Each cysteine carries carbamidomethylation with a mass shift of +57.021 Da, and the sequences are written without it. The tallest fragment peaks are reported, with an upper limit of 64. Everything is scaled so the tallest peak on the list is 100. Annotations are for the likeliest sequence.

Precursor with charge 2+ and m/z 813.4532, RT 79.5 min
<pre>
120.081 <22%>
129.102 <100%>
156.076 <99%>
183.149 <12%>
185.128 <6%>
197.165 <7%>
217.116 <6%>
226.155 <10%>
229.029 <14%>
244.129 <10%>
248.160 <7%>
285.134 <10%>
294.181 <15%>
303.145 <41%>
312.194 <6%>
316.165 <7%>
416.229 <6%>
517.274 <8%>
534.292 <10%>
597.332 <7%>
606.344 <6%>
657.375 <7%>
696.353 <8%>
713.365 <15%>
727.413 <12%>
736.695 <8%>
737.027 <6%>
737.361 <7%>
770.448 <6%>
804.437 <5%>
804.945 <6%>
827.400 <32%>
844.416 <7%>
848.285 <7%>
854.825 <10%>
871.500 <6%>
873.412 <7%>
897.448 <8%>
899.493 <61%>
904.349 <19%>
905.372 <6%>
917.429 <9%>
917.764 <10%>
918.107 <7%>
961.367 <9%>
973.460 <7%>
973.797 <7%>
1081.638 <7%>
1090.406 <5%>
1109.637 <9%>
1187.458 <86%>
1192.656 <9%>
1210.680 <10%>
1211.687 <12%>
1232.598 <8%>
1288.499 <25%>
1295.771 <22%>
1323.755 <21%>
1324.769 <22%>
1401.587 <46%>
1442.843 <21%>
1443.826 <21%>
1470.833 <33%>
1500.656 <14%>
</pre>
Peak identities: 156.076 [y1 +H]; 303.145 [y2 +F]; 416.229 [y3 +L]; 517.274 [y4 +T]; 727.413 [y6 +PL]; 657.375 [b6]; 770.448 [b7 +I]; 899.493 [b8 +E]; 1109.637 [b10 +PL]; 1210.680 [b11 +T]; 1323.755 [b12 +L]; 1470.833 [b13 +F]; 285.134 [y2-H2O]; 1192.656 [b11-H2O]; 597.332 [b11-NH3++]; 871.500 [a8]; 1081.638 [a10]; 1295.771 [a12]; 1442.843 [a13]; 804.945 [precursor-NH3++]; 294.181 [internal PLT-H2O]; 312.194 [internal PLT]; 120.081 [imm. F]; 1211.687 [b11 M+1]; 1324.769 [b12 M+1]
Call: RVVSNTIEPLTLFH, 0.99
Modifications: none | Elemental formula: C74H120N20O21 | Monoisotopic mass: 1624.8937 Da | Explained intensity: 45% | Cleavages seen: 7 of 13 | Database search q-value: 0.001 | Protein: Microtubule-associated protein 1A (MAP1A, P78559) | Precursor neutral mass: 1624.892 Da | Cleavage: one end was not made by the enzyme

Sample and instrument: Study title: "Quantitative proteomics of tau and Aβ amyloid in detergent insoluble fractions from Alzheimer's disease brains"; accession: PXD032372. The biological source of the sample is Homo sapiens. Sample conditions: material: frontal cortex; clinical group: Alzheimer's disease. Enzymatic digestion was performed using Lys-N. The peptide ions were fragmented by HCD; the mass spectrometer was Orbitrap Eclipse.